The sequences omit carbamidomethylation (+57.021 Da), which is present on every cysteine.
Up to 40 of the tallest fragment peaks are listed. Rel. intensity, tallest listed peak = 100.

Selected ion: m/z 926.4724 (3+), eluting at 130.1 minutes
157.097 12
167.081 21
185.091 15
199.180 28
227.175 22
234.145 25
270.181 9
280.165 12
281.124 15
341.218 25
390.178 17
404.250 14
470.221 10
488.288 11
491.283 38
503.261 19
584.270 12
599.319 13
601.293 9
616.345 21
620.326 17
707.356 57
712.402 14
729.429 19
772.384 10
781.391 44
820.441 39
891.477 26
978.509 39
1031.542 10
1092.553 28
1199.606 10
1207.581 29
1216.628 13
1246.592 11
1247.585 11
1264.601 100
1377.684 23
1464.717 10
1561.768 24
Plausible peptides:
#1 LLNFQLSNTANPSLGN[Deamidated]NSALSESGLSK 0.90
#2 LLNFQLSNTANPSLGNN[Deamidated]SALSESGLSK 0.05
Mods: deamidation on N16
Theoretical neutral mass: 2776.3879 Da
Explained intensity: 95%
Bonds covered: 20 of 26
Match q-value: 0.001
Measured neutral mass: 2776.395 Da
Order taken from the database: S7-T9, A10-N11, G24-L25, S26-K27
Ions assigned (top candidate): 1264.601 (y13) | 707.356 (y7) | 781.391 (y16++) | 978.509 (y10) | 820.441 (y8) | 491.283 (y5) | 1207.581 (y12) | 1092.553 (y11) | 199.180 (a2) | 891.477 (y9) | 341.218 (b3) | 234.145 (y2) | 1561.768 (y16) | 1377.684 (y14) | 227.175 (b2) | 167.081 (internal PS-H2O) | 616.345 (b5) | 729.429 (b6) | 503.261 (internal LNFQ) | 620.326 (y6) | 390.178 (internal NFQ) | 185.091 (internal PS) | 404.250 (y4) | 712.402 (b6-NH3) | 1216.628 (b11) | 599.319 (b5-NH3) | 584.270 (internal PSLGN[Deamidated]N) | 157.097 (internal PS-CO) | 1247.585 (y13-NH3) | 1246.592 (y13-H2O) | 488.288 (b4) | 470.221 (internal PSLGN[Deamidated]) | 1199.606 (b11-NH3) | 772.384 (y16-H2O++) | 1464.717 (y15) | 1031.542 (b9)

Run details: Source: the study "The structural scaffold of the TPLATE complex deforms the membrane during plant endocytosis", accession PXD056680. The sample is from Arabidopsis thaliana. Protease for the digest: trypsin.